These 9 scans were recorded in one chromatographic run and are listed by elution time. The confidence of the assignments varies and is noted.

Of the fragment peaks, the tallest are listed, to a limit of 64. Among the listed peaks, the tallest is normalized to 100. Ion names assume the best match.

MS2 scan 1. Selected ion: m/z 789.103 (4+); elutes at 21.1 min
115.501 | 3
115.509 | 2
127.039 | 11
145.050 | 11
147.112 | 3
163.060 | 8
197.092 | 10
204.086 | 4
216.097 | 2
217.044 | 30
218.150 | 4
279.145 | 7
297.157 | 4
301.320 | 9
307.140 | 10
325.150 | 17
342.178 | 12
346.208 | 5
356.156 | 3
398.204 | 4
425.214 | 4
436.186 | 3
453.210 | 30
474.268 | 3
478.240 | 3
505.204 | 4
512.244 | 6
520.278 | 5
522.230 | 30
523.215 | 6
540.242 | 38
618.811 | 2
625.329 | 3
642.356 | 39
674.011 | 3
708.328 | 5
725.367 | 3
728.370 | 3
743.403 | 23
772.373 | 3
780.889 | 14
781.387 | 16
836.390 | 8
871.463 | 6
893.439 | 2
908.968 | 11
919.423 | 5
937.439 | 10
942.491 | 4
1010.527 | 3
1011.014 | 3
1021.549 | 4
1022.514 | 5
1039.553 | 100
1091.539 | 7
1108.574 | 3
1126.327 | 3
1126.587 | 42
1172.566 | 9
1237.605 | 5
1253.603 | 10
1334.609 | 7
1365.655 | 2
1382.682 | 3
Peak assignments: no ion series assigned
Proposed sequence: no confident match

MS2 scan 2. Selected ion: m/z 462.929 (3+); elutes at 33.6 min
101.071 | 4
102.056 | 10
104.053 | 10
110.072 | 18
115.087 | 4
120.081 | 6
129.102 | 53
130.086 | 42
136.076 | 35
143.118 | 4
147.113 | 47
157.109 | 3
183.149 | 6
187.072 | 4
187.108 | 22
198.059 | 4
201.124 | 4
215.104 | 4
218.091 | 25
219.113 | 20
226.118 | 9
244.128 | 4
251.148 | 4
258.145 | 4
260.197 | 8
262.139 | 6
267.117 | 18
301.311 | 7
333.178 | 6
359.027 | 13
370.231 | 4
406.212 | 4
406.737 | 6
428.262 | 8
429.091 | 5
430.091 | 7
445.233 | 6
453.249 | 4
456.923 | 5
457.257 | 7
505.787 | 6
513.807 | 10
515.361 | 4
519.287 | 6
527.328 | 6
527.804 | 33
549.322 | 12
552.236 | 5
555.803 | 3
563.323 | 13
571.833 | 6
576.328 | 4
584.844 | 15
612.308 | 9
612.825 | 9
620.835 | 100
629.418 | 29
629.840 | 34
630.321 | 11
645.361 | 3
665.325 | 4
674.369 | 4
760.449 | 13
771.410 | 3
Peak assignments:
- y(1) +K, 147.113
- y(2) +D, 262.139
- y(3) +A, 333.178
- b(4), 428.262
- b(5) +V, 527.328
- b(7)^2 +ER, 406.737
- b(9)^2 +LE, 527.804
- b(10)^2 +A, 563.323
- b(11)^2 +D, 620.835
- y(1)-18, 129.102
- y(1)-17, 130.086
- y(2)-18, 244.128
- b(9)-17^2, 519.287
- prec-18^3, 456.923
- prec-17^3, 457.257
- SAV internal, 258.145
- imm. E, 102.056
Proposed sequence: RLSAVERLEADK - probable, 90%
PTMs: none | Calculated monoisotopic mass: 1385.7627 Da | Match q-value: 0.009

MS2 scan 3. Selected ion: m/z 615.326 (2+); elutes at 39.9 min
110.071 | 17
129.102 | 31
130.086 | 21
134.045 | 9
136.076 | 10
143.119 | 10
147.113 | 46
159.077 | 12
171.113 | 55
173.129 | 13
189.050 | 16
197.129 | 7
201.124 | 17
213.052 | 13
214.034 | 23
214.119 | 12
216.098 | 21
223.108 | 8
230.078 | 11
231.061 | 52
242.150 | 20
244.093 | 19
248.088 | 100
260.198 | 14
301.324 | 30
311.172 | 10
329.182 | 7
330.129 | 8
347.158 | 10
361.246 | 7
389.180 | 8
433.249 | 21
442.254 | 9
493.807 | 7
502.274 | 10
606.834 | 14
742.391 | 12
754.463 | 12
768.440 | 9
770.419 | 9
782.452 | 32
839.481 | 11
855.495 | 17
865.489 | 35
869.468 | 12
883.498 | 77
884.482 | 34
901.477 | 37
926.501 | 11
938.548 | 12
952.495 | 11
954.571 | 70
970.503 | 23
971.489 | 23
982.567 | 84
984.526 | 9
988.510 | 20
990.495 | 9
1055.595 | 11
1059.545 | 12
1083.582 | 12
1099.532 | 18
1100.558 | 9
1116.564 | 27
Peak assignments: no ion series assigned
Proposed sequence: unidentified

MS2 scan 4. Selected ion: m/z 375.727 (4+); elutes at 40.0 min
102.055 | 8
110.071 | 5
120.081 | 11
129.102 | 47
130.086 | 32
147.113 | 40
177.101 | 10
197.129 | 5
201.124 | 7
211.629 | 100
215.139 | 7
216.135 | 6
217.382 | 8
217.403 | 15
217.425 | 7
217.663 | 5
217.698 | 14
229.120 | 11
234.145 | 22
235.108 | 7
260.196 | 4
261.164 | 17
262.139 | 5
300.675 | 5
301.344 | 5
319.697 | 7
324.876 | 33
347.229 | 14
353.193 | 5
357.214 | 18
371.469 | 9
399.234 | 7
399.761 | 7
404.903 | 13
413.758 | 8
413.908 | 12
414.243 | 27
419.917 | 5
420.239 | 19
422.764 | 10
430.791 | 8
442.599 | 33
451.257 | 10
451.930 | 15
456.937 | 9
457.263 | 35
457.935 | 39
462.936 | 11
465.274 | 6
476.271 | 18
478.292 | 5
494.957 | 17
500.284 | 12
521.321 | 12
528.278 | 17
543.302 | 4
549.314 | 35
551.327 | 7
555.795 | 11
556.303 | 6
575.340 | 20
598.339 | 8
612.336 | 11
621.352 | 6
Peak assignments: no ion series assigned
Proposed sequence: unidentified

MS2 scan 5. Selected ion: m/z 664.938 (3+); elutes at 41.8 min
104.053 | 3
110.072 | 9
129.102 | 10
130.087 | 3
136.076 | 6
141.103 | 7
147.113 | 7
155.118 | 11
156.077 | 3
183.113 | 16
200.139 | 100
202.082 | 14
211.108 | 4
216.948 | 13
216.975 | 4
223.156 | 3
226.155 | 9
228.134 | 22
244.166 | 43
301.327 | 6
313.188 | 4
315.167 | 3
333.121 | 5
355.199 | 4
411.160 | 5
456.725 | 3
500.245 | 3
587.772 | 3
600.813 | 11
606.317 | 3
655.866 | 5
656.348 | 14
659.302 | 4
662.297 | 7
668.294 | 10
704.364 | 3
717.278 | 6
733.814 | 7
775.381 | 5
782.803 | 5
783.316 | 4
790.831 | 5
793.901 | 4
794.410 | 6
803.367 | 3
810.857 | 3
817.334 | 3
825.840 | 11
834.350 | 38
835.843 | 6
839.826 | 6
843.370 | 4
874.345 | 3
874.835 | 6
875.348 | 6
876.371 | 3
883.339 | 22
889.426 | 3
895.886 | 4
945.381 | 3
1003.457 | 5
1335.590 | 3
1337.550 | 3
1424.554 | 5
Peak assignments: no ion series assigned
Proposed sequence: unknown

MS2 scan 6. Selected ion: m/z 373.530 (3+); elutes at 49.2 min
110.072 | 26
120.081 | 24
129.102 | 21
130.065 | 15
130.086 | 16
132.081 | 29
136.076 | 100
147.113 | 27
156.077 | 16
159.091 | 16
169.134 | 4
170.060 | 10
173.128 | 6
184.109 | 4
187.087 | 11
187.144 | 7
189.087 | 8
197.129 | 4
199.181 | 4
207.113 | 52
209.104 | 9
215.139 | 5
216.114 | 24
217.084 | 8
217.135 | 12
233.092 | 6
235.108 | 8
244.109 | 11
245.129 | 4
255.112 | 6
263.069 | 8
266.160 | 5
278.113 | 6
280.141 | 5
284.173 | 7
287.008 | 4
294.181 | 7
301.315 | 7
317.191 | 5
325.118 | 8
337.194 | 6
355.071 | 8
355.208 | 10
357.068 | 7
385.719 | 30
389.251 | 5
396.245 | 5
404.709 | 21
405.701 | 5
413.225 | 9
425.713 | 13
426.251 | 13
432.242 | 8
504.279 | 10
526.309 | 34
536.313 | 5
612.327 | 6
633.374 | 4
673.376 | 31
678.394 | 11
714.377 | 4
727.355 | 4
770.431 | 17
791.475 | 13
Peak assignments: no ion series assigned
Proposed sequence: no peptide assigned

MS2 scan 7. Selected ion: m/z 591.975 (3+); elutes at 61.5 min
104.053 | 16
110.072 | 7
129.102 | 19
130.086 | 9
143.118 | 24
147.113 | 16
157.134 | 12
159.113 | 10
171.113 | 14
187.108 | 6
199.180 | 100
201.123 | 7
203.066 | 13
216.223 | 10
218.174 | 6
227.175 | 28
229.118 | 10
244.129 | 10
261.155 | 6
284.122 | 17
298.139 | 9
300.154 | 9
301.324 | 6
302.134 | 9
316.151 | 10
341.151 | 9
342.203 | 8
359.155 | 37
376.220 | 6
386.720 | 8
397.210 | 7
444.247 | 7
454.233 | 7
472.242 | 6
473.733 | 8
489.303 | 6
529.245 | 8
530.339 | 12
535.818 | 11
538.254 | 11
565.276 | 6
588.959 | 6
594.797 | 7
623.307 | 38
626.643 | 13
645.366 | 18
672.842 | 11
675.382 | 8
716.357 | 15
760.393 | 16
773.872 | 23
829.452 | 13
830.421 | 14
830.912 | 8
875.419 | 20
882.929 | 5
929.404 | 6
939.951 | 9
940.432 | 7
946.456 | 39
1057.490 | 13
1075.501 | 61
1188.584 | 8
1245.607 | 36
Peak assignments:
- y(1) +K, 147.113
- y(3)^2 +PE, 187.108
- y(11)^2, 565.276
- y(16)^2, 830.912
- b(6), 645.366
- b(7) +D, 760.393
- b(13)^2, 672.842
- y(1)-18, 129.102
- y(1)-17, 130.086
Proposed sequence: LNAFKADTPSLGEGPEK - unlikely, 30%

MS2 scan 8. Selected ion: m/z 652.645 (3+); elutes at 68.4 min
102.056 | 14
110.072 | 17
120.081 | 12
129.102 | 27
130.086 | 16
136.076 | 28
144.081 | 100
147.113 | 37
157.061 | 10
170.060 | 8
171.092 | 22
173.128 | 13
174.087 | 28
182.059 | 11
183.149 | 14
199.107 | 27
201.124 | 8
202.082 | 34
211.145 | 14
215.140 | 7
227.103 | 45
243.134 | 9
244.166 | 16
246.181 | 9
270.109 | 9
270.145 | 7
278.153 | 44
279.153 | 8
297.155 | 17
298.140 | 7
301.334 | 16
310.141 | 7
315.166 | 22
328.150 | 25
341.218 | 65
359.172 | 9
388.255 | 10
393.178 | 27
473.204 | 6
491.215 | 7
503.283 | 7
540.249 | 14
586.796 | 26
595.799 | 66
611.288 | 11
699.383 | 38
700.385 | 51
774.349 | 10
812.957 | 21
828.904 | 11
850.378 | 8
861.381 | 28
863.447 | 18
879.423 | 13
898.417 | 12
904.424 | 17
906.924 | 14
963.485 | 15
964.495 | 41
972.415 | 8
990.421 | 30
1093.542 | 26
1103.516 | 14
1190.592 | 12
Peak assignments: no ion series assigned
Proposed sequence: no reliable match

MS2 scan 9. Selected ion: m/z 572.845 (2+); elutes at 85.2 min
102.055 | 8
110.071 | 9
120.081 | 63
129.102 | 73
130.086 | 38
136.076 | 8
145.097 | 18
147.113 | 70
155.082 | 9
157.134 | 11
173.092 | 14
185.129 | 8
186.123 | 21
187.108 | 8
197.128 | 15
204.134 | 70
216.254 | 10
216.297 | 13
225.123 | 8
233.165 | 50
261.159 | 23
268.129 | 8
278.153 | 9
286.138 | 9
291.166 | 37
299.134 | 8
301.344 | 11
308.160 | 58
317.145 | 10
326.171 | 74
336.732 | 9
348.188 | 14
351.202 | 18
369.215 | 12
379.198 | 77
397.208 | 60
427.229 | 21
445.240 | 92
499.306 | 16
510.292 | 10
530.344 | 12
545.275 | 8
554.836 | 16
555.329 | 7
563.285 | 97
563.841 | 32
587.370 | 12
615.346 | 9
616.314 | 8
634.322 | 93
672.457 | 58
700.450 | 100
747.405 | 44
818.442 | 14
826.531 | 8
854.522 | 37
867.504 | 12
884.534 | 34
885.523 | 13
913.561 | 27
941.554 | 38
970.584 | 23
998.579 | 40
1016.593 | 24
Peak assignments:
- y(1) +K, 147.113
- y(9)^2, 499.306
- b(2) +FI, 261.159
- b(8), 884.534
- b(9) +N, 998.579
- y(1)-18, 129.102
- y(1)-17, 130.086
- b(8)-17, 867.504
- a(2), 233.165
- a(9), 970.584
- prec-18^2, 563.841
- imm. F, 120.081
Proposed sequence: FILLRSPGNK - possible, 55%

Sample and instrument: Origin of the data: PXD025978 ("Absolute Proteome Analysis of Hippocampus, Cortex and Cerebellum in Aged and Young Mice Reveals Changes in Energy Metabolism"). The sample originates from Mus musculus. Experimental condition: strain: C57BL/10J; extract: SDS lysate, MED FASP LysC and trypsin digest. Enzyme: trypsin. The instrument was Q Exactive HF, and the fragmentation method was HCD.